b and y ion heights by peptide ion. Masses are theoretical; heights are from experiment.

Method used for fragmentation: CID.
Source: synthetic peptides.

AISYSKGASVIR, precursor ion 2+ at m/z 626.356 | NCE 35
175.1190;3 (y1)
185.1284;15 (b2)
272.1605;47 (b3)
288.2030;20 (y2)
301.6847;1 (y6(2+))
325.6790;1 (b6(2+))
354.1898;1 (b7(2+))
365.7321;44 (y7(2+))
387.2714;22 (y3)
389.7083;37 (b8(2+))
409.2481;111 (y8(2+))
433.2243;3 (b9(2+))
435.2238;10 (b4)
474.3035;101 (y4)
482.7585;4 (b10(2+))
490.7798;176 (y9(2+))
522.2559;44 (b5)
534.2958;1000 (y10(2+))
539.3006;3 (b11(2+))
545.3406;92 (y5)
590.8379;88 (y11(2+))
602.3621;788 (y6)
650.3508;26 (b6)
707.3723;28 (b7)
730.4570;303 (y7)
778.4094;30 (b8)
817.4890;457 (y8)
865.4414;10 (b9)
964.5098;18 (b10)
980.5524;105 (y9)
1067.5844;279 (y10)
1077.5939;36 (b11)
1180.6685;1 (y11)

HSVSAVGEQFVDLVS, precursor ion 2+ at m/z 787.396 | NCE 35
225.0982;1 (b2)
318.2024;8 (y3)
319.6665;2 (b7(2+))
324.1666;12 (b3)
384.1878;7 (b8(2+))
411.1987;12 (b4)
433.2293;22 (y4)
448.2170;9 (b9(2+))
482.2358;25 (b5)
521.7513;39 (b10(2+))
532.2977;14 (y5)
571.2855;50 (b11(2+))
581.3042;82 (b6)
628.7990;129 (b12(2+))
638.3256;31 (b7)
679.3661;53 (y6)
685.3409;543 (b13(2+))
734.8752;1000 (b14(2+))
767.3682;61 (b8)
807.4247;33 (y7)
895.4268;40 (b9)
936.4673;8 (y8)
993.4888;46 (y9)
1042.4952;36 (b10)
1092.5571;19 (y10)
1141.5636;100 (b11)
1163.5942;4 (y11)
1250.6263;6 (y12)
1256.5906;47 (b12)
1349.6947;1 (y13)
1369.6747;59 (b13)
1468.7430;1 (b14)

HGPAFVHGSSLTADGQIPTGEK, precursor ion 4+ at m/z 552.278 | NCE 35
195.0876;5 (b2)
217.6159;1 (y4(2+))
255.6266;2 (b5(2+))
266.1423;188 (y5(2+))
268.4698;3 (b8(3+))
276.1554;2 (y2)
292.1404;5 (b3)
297.4804;2 (b9(3+))
322.6843;74 (y6(2+))
326.4911;4 (b10(3+))
333.1768;21 (y3)
363.1775;5 (b4)
373.6903;10 (b7(2+))
386.7136;32 (y7(2+))
397.8683;27 (b12(3+))
402.2010;9 (b8(2+))
421.5474;25 (b13(3+))
434.2245;22 (y4)
445.7170;12 (b9(2+))
459.8897;66 (b14(3+))
472.7378;114 (y9(2+))
478.8969;246 (b15(3+))
489.2330;24 (b10(2+))
510.2459;16 (b5)
521.5831;113 (b16(3+))
531.2773;1000 (y5)
533.2654;54 (y16(3+))
545.7751;83 (b11(2+))
559.2778;62 (b17(3+))
566.2882;2 (y17(3+))
596.2989;332 (b12(2+))
609.3143;18 (b6)
625.3112;9 (b19(3+))
631.8174;205 (b13(2+))
638.9901;9 (y19(3+))
644.3184;202 (b20(3+))
644.3614;202 (y6)
658.8383;15 (y13(2+))
687.3326;62 (b21(3+))
689.3309;209 (b14(2+))
690.3481;35 (y21(3+))
702.3542;3 (y14(2+))
717.8417;67 (b15(2+))
730.8650;1 (y15(2+))
746.3733;3 (b7)
772.4199;4 (y7)
781.8710;663 (b16(2+))
829.4414;229 (y8)
838.4130;155 (b17(2+))
886.9394;1 (b18(2+))
890.4268;2 (b9)
937.4632;2 (b19(2+))
944.4683;17 (y9)
1006.5078;1 (y20(2+))
1015.5055;3 (y10)
1090.5428;1 (b11)

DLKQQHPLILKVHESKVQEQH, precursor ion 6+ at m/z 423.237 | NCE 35
156.0768;309 (y1)
179.1103;8 (b3(2+))
207.0926;31 (y3(2+))
229.1183;141 (b2)
243.1396;40 (b4(2+))
256.8048;16 (y6(3+))
271.1219;35 (y4(2+))
283.1522;40 (b7(3+))
284.1353;64 (y2)
285.8155;41 (y7(3+))
320.6561;43 (y5(2+))
320.8469;43 (b8(3+))
328.8297;99 (y8(3+))
357.2133;34 (b3)
358.5416;122 (b9(3+))
374.5160;139 (y9(3+))
375.6983;141 (b6(2+))
384.7036;151 (y6(2+))
396.2363;169 (b10(3+))
407.5388;522 (y10(3+))
428.2196;140 (y7(2+))
450.2371;475 (y11(3+))
480.7667;393 (b8(2+))
485.2718;142 (b4)
487.9318;1000 (y12(3+))
492.7409;390 (y8(2+))
517.6437;350 (b13(3+))
525.6265;692 (y13(3+))
537.3087;165 (b9(2+))
541.2365;621 (y4)
560.6579;36 (b14(3+))
561.2703;109 (y9(2+))
563.3212;264 (y14(3+))
589.6686;89 (b15(3+))
593.8508;42 (b10(2+))
610.8046;220 (y10(2+))
613.3304;19 (b5)
632.3669;23 (b16(3+))
640.3049;45 (y5)
641.3584;35 (y16(3+))
657.8983;9 (b11(2+))
665.3897;64 (b17(3+))
674.8521;43 (y11(2+))
684.0446;25 (y17(3+))
707.4324;17 (b12(2+))
708.0759;21 (b18(3+))
731.3940;38 (y12(2+))
750.3893;33 (b6)
751.0901;28 (b19(3+))
768.3999;3 (y6)
787.9361;17 (y13(2+))
840.4832;1 (b14(2+))
844.4781;2 (y14(2+))
855.4319;12 (y7)
893.0045;4 (y15(2+))
984.4745;5 (y8)

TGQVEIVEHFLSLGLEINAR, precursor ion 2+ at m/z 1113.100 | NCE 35
360.1990;35 (y3)
386.2034;33 (b4)
473.2831;174 (y4)
515.2460;78 (b5)
543.3193;15 (y10(2+))
602.3256;174 (y5)
627.3299;22 (b11(2+))
628.3301;91 (b6)
670.8459;11 (b12(2+))
685.3830;48 (y12(2+))
715.4097;135 (y6)
727.3879;91 (b13(2+))
727.3985;91 (b7)
749.9042;24 (y13(2+))
772.4312;741 (y7)
799.4385;33 (y14(2+))
812.4407;13 (b15(2+))
855.9805;82 (y15(2+))
856.4411;182 (b8)
876.9620;13 (b16(2+))
885.5153;369 (y8)
920.5018;125 (y16(2+))
933.5040;12 (b17(2+))
970.0360;198 (y17(2+))
972.5472;852 (y9)
990.5255;14 (b18(2+))
993.5000;427 (b9)
1026.0441;129 (b19(2+))
1085.6313;685 (y10)
1140.5684;448 (b10)
1232.6997;772 (y11)
1253.6525;511 (b11)
1340.6844;150 (b12)
1369.7587;1000 (y12)
1453.7686;107 (b13)
1498.8013;766 (y13)
1510.7900;97 (b14)
1597.8696;478 (y14)
1623.8740;100 (b15)
1710.9537;142 (y15)
1752.9166;104 (b16)
1839.9963;58 (y16)
1866.0007;53 (b17)
1939.0647;7 (y17)
1980.0437;17 (b18)

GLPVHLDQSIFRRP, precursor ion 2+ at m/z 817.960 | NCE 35
268.1656;12 (b3)
272.1717;23 (y2)
367.2340;24 (b4)
428.2728;9 (y3)
452.2616;24 (y7(2+))
474.2509;3 (b9(2+))
504.2929;99 (b5)
509.7751;7 (y8(2+))
566.3171;16 (y9(2+))
575.3412;17 (y4)
604.3271;8 (b11(2+))
617.3770;130 (b6)
634.8466;83 (y10(2+))
682.3777;25 (b12(2+))
684.3807;64 (y11(2+))
688.4253;26 (y5)
732.4039;1000 (b7)
760.4282;661 (b13(2+))
775.4573;39 (y6)
789.4492;193 (y13(2+))
860.4625;31 (b8)
903.5159;834 (y7)
947.4945;17 (b9)
1018.5428;46 (y8)
1060.5786;16 (b10)
1131.6270;14 (y9)
1207.6470;27 (b11)
1268.6858;7 (y10)
1363.7480;45 (b12)
1367.7543;5 (y11)
1464.8070;4 (y12)

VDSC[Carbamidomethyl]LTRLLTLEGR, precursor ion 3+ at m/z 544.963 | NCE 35
175.1190;8 (y1)
181.0951;1 (y3(2+))
215.1026;126 (b2)
232.1404;80 (y2)
237.6372;8 (y4(2+))
288.1610;58 (y5(2+))
302.1347;27 (b3)
344.7030;29 (y6(2+))
361.1830;191 (y3)
401.2451;14 (y7(2+))
416.7027;73 (b7(2+))
462.1653;99 (b4)
473.2448;261 (b8(2+))
474.2671;344 (y4)
479.2956;76 (y8(2+))
529.7868;591 (b9(2+))
529.8195;591 (y9(2+))
575.2494;1000 (b5)
575.3148;1000 (y5)
580.3106;176 (b10(2+))
586.3615;145 (y10(2+))
636.8527;86 (b11(2+))
666.3768;63 (y11(2+))
676.2971;17 (b6)
688.3988;140 (y6)
701.3740;424 (b12(2+))
709.8928;822 (y12(2+))
729.8847;14 (b13(2+))
767.4063;216 (y13(2+))
801.4828;46 (y7)
832.3982;30 (b7)
945.4822;81 (b8)
957.5840;2 (y8)
1058.5663;31 (b9)
1058.6317;31 (y9)
1159.6140;5 (b10)
1171.7157;1 (y10)
1272.6980;1 (b11)

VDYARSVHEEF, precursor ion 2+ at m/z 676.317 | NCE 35
215.1026;12 (b2)
295.1288;20 (y2)
303.1557;5 (b5(2+))
374.1690;74 (y6(2+))
378.1660;30 (b3)
396.2060;40 (b7(2+))
424.1714;75 (y3)
449.2031;50 (b4)
452.2196;57 (y7(2+))
464.7354;291 (b8(2+))
487.7382;46 (y8(2+))
529.2567;620 (b9(2+))
561.2303;266 (y4)
569.2698;729 (y9(2+))
593.7780;1000 (b10(2+))
605.3042;58 (b5)
626.7833;80 (y10(2+))
660.2988;114 (y5)
692.3362;26 (b6)
747.3308;45 (y6)
791.4046;302 (b7)
903.4319;20 (y7)
928.4636;356 (b8)
974.4690;35 (y8)
1057.5061;102 (b9)
1137.5323;17 (y9)
1186.5487;7 (b10)
1252.5593;4 (y10)

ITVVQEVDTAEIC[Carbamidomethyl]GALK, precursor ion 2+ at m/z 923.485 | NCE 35
260.1969;8 (y2)
314.2074;19 (b3)
331.2340;16 (y3)
388.2554;84 (y4)
413.2758;58 (b4)
431.2286;1 (y8(2+))
481.7524;2 (y9(2+))
539.2659;52 (y10(2+))
541.3344;63 (b5)
548.2861;373 (y5)
588.8001;1 (y11(2+))
653.3214;31 (y12(2+))
661.3702;312 (y6)
670.3770;151 (b6)
717.3506;46 (y13(2+))
766.8849;110 (y14(2+))
769.4454;172 (b7)
790.4128;569 (y7)
816.4191;54 (y15(2+))
861.4499;389 (y8)
866.9429;31 (y16(2+))
884.4724;156 (b8)
962.4976;342 (y9)
985.5201;124 (b9)
1056.5571;136 (b10)
1077.5245;1000 (y10)
1176.5929;609 (y11)
1185.5997;166 (b11)
1298.6838;152 (b12)
1305.6355;513 (y12)
1433.6941;396 (y13)
1458.7145;71 (b13)
1515.7360;19 (b14)
1532.7625;117 (y14)
1586.7731;68 (b15)
1631.8309;19 (y15)
1699.8571;79 (b16)
1732.8785;1 (y16)

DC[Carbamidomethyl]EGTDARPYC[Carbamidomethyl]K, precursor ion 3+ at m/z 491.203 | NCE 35
147.1128;2 (y1)
154.0754;1 (y2(2+))
276.0649;190 (b2)
284.1334;5 (y4(2+))
307.1435;3 (y2)
362.1840;10 (y5(2+))
397.7025;843 (y6(2+))
405.1075;83 (b3)
453.1745;119 (b8(2+))
455.2160;69 (y7(2+))
462.1289;14 (b4)
470.2068;12 (y3)
505.7398;53 (y8(2+))
534.2505;1000 (y9(2+))
563.1766;16 (b5)
567.2595;31 (y4)
583.2325;3 (b10(2+))
598.7719;966 (y10(2+))
663.2479;7 (b11(2+))
678.2036;129 (b6)
723.3607;2 (y5)
749.2407;1 (b7)
794.3978;13 (y6)
905.3418;1 (b8)
909.4247;1 (y7)
1002.3945;1 (b9)
1010.4724;1 (y8)
1067.4939;1 (y9)
1196.5365;1 (y10)

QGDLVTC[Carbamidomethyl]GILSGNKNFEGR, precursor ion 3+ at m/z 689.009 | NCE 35
232.1404;25 (y2)
301.1143;11 (b3)
361.1830;8 (y3)
375.6983;9 (y6(2+))
414.1983;16 (b4)
432.7198;9 (y7(2+))
461.2305;18 (y8(2+))
504.7465;58 (y9(2+))
508.2514;9 (y4)
513.2667;17 (b5)
561.2885;52 (y10(2+))
614.3144;8 (b6)
617.8306;7 (y11(2+))
622.2944;36 (y5)
646.3413;88 (y12(2+))
722.3666;1 (b14(2+))
726.3566;109 (y13(2+))
750.3893;14 (y6)
774.3451;4 (b7)
776.8805;1000 (y14(2+))
779.3881;4 (b15(2+))
826.4147;279 (y15(2+))
831.3665;3 (b8)
852.9223;3 (b16(2+))
864.4323;11 (y7)
882.9567;92 (y16(2+))
921.4537;20 (y8)
940.4702;105 (y17(2+))
944.4506;12 (b9)
945.9543;4 (b18(2+))
968.9809;45 (y18(2+))
1008.4857;22 (y9)
1057.5347;2 (b10)
1121.5698;9 (y10)
1144.5667;1 (b11)
1201.5881;4 (b12)
1234.6538;1 (y11)
1291.6753;1 (y12)

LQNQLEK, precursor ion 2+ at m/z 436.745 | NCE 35
147.1128;37 (y1)
242.1499;300 (b2)
259.1526;3 (y4(2+))
276.1554;50 (y2)
316.1741;16 (y5(2+))
356.1928;22 (b3)
380.2034;88 (y6(2+))
389.2395;43 (y3)
484.2514;26 (b4)
517.2980;31 (y4)
597.3355;38 (b5)
631.3409;1000 (y5)
726.3781;60 (b6)
759.3995;88 (y6)